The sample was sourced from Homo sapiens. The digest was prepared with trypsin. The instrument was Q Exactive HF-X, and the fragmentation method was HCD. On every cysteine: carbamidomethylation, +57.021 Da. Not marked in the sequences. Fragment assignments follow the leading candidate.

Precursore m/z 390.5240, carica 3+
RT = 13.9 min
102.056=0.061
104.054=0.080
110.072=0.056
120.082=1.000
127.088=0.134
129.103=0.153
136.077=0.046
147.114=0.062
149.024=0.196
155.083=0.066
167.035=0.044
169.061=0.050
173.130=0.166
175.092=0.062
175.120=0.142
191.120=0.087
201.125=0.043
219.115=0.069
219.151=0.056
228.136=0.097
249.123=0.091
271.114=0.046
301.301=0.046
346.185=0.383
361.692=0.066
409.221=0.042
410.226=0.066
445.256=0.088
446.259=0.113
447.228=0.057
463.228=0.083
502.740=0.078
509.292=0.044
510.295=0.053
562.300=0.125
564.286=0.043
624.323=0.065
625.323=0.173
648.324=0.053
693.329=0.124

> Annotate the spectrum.
147.114: y1 +K | 564.286: y4 +ECK | 693.329: y5 +E | 447.228: y7++ +SL | 129.103: y1-H2O | 502.740: y8-H2O++ | 249.123: a2 | 102.056: immonium E | 120.082: immonium F

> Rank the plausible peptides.
FESLEECKK [98%]